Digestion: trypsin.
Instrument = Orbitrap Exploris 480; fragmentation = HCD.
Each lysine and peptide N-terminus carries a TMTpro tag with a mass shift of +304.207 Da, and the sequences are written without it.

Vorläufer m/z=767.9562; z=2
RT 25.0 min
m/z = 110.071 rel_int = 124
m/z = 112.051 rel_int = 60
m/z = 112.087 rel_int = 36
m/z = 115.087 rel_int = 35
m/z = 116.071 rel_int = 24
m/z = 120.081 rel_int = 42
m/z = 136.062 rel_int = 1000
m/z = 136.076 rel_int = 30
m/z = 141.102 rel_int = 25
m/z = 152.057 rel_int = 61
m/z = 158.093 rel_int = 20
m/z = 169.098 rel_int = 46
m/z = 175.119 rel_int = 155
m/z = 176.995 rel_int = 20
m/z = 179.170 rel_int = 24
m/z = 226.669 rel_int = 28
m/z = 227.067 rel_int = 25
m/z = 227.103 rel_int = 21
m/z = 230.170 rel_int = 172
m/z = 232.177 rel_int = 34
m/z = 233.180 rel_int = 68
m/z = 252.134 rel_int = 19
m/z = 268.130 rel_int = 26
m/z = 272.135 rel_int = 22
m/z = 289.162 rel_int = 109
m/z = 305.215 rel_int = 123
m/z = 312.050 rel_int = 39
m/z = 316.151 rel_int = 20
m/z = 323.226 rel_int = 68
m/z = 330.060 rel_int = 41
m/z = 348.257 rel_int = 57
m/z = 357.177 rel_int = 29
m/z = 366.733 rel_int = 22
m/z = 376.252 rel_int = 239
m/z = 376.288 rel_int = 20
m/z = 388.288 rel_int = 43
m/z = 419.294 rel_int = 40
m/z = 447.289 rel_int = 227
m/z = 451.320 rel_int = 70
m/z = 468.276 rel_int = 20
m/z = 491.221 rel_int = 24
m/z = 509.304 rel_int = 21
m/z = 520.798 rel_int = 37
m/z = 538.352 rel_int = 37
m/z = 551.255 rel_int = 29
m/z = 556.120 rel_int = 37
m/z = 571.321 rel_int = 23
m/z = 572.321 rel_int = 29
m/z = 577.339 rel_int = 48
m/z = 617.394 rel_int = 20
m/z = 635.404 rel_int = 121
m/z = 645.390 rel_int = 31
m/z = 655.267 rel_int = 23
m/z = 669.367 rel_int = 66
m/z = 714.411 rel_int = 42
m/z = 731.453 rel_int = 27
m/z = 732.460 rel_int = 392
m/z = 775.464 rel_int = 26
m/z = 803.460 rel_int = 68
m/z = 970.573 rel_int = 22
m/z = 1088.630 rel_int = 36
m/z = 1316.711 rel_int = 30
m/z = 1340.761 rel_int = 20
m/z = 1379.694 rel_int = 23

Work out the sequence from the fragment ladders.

A neutral mass of 1533.898 Da follows from the precursor at m/z 767.9562 with charge 2+.

Reading the y ions from the C-terminus, with water plus a proton (19.018) as the start:
y1 451.320: +432.302 = K(+304.21)
y2 538.352: +87.032 = S
y3 635.404: +97.052 = P
y4 732.460: +97.056 = P
y(n) 1088.630: +356.170 = residues left unassigned
Remaining mass between the last y ion and MH+: 446.28 = maybe A + A, after taking off the terminal +304.21

b ions read from the N-terminal end; the starting point is a proton (1.007):
b1 376.252: +375.245 = A with the terminal +304.21
b2 447.289: +71.037 = A
b4 645.390: +198.101 = a gap that fits P + T (order open)
b6 803.460: +158.070 = a gap that fits A + S, or G + T (order open)

Sequence with mass gaps: AA(198.101 Da)(158.070 Da)PPSK.

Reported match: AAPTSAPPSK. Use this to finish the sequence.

198.101: PT, 198.100 by calculation
158.070: SA, 158.069 by calculation
Peptide mass: 1533.901 Da (calculated).

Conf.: 99%
Labelled peaks:
732.460,y4
376.252,b1
447.289,b2
305.215,cleaved tag
635.404,y3
451.320,y1
803.460,b6
348.257,a1
714.411,b5-18
419.294,a2
538.352,y2
1088.630,y8
645.390,b4
357.177,internal-APTS
775.464,a6
617.394,y3-18